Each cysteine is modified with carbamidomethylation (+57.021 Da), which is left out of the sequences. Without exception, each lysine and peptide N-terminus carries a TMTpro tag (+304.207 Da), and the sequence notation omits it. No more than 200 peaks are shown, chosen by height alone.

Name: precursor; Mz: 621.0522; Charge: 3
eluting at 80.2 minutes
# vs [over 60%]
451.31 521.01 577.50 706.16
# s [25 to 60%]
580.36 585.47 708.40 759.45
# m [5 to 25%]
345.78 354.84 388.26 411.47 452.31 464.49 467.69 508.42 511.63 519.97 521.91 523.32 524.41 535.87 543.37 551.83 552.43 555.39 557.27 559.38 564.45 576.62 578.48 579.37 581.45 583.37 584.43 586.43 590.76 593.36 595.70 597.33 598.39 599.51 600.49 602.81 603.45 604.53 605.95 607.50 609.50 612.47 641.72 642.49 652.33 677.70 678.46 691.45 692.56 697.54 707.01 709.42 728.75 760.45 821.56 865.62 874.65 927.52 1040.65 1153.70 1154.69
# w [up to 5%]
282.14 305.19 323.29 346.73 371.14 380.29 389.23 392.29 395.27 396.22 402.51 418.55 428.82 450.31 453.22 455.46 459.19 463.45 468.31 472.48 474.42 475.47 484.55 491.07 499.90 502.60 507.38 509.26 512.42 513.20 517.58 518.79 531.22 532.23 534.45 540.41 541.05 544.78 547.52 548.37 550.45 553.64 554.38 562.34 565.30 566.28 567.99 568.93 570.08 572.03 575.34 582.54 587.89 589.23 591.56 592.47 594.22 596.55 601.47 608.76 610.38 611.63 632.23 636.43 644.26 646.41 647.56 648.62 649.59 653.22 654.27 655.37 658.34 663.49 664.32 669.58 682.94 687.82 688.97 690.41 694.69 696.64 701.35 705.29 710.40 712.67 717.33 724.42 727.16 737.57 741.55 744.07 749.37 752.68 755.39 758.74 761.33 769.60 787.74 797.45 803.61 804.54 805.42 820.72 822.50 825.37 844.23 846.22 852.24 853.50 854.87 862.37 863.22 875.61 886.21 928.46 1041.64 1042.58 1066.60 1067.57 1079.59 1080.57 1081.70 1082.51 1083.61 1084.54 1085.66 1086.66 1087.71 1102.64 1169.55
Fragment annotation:
ion	m/z
y1	451.31
b10++	706.16
b8++	577.50
b7++	521.01
y2	580.36
b4	759.45
y3	708.40
b4 iso1	760.45
y1 iso1	452.31
y7++	551.83
y3 iso1	709.42
y2 iso1	581.45
b7	1040.65
b6++	464.49
b9++	641.72
y3++	354.84
y4	821.56
b8	1153.70
b6	927.52
b8 iso1	1154.69
b7 iso1	1041.64
b6 iso1	928.46
b3	646.41
y4 iso1	822.50
Rank 1: NINIPALLQEK - 0.99
Elemental formula: C72[13C]14H147N17[15N]4O23
Monoisotopic mass: 1860.1330 Da
Share of listed intensity explained: 45%
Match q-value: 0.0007
Termini: one end was not made by the enzyme

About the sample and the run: The sample was taken from Homo sapiens. Experimental condition: material: retina (macular punch inferior to fovea); mixed in multiplex: post-mortem interval 12 h and 18 h, 7 donors; fraction: high pH fraction 32% acetonitrile. The peptides come from proteins digested with trypsin. Instrument = Orbitrap Eclipse; fragmentation = CID. Fragments were measured at unit resolution, so match them within 0.5 m/z.